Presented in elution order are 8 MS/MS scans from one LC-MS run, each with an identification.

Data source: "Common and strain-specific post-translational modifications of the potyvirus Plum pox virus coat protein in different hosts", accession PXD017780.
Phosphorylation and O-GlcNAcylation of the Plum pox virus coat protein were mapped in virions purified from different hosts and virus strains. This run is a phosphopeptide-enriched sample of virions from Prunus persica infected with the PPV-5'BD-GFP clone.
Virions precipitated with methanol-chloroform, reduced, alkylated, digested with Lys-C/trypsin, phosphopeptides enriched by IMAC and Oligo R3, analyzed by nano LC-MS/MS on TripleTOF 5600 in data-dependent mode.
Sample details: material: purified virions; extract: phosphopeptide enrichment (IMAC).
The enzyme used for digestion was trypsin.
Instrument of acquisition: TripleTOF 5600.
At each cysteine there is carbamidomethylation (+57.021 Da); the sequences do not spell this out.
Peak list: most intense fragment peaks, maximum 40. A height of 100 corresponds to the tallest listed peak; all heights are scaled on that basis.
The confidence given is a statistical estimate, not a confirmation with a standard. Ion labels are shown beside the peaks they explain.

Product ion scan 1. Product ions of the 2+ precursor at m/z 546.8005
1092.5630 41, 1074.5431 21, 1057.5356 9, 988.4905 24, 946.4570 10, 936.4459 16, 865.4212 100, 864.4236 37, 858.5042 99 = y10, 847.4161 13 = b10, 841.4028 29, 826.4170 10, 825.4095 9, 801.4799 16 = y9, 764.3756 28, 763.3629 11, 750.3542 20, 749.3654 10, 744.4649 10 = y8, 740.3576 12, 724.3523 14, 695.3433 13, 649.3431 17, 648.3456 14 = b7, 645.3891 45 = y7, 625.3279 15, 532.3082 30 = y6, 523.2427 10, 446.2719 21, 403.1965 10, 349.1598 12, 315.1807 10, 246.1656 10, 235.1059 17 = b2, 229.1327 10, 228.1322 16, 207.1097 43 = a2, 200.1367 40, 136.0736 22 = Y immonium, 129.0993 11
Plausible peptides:
  AYGGVLSGAAVK: very high

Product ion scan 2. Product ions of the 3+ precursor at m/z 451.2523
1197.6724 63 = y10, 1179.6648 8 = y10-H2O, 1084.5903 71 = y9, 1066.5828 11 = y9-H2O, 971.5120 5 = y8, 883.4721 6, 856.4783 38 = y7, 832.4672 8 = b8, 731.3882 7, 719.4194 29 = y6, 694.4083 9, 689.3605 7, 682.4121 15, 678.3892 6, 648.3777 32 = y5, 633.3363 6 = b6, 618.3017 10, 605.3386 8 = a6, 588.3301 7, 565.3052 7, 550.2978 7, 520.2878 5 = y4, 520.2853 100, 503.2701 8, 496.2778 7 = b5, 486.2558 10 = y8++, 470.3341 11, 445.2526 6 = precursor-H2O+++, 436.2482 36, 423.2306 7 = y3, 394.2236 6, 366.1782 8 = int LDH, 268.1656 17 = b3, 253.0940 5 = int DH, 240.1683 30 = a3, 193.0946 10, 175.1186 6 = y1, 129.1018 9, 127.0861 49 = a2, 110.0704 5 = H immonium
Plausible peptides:
  GPLLDHAKPTFR: very high

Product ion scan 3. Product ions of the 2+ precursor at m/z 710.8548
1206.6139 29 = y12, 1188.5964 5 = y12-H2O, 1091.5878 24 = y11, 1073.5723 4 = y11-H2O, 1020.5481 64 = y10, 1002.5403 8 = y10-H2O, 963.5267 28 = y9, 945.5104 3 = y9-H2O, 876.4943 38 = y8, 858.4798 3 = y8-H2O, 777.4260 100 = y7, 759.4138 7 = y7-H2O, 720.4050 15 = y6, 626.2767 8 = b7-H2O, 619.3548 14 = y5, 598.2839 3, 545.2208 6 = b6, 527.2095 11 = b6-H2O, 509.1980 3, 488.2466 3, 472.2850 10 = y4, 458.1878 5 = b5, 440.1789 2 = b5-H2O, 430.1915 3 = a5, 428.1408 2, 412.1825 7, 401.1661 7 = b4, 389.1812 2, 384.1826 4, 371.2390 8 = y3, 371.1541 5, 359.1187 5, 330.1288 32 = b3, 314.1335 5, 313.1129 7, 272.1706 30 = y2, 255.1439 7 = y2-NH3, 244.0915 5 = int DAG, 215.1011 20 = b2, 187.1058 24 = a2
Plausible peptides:
  DVDAGSVGTFTVPR: very high

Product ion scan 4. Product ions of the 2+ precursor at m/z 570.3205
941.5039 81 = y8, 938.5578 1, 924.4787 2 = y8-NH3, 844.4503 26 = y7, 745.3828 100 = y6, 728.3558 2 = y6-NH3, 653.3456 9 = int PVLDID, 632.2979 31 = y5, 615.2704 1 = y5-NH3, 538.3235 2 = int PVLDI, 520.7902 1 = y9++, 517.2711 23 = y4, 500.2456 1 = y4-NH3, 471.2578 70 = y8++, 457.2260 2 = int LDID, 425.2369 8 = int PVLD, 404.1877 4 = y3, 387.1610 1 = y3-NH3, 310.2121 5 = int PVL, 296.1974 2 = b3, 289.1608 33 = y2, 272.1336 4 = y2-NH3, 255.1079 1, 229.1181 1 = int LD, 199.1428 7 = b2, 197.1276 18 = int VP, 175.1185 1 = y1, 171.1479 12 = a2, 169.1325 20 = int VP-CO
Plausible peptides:
  VVPVLDIDNR: very high

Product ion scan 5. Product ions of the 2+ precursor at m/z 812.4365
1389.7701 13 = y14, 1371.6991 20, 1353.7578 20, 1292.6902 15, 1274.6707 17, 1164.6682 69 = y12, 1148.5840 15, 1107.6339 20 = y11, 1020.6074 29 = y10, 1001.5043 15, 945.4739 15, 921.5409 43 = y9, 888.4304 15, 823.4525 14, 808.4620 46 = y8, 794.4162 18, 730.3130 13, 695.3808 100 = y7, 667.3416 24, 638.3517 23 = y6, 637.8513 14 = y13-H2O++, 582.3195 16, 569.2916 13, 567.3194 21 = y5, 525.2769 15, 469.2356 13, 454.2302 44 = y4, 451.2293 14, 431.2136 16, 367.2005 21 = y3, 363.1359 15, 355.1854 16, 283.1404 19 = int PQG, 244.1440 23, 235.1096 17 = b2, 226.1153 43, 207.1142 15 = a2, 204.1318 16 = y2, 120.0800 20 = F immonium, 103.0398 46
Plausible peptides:
  FSPQGSVLLGAISYGK: very high

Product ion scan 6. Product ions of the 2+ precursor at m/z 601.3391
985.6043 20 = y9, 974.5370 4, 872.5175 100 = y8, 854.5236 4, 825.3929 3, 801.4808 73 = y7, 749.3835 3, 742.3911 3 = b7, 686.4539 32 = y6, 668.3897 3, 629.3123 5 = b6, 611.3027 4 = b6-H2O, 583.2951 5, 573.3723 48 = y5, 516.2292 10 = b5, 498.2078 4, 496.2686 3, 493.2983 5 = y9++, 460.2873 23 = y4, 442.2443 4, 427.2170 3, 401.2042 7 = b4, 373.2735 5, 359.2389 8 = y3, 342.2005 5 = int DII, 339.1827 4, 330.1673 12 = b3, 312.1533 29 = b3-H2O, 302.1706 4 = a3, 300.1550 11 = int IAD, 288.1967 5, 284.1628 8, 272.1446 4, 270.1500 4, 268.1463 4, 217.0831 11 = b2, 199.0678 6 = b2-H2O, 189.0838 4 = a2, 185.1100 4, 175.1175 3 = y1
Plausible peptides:
  DTIADIITAIR: very high

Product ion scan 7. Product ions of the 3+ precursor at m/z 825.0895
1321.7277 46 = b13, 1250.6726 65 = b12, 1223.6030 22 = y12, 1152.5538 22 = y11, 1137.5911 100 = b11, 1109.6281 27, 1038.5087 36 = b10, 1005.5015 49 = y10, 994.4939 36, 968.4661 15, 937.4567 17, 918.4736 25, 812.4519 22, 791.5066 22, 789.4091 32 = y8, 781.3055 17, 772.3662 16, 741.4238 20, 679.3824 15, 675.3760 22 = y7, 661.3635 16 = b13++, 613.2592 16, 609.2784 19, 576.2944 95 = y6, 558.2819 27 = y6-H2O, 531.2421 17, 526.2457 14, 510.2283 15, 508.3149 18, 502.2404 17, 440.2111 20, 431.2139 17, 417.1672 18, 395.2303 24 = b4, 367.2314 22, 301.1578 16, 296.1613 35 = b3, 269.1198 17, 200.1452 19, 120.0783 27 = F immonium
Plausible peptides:
  (pyro)-QAIVDGLRDSVLAFSENVPGTSSK: high

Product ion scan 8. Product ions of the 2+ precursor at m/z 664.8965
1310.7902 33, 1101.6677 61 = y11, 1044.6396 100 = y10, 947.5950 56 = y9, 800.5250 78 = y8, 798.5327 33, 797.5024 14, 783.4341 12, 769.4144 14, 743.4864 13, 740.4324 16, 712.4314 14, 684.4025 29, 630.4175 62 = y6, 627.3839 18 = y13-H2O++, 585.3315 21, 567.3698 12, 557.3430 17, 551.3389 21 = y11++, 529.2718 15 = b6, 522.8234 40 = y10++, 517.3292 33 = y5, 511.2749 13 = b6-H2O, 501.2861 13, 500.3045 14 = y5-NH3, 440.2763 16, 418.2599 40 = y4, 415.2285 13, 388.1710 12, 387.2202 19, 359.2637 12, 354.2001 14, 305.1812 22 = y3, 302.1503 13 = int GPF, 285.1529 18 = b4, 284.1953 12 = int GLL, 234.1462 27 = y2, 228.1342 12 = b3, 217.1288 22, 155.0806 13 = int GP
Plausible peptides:
  GGLGPFGLLVLASK: very high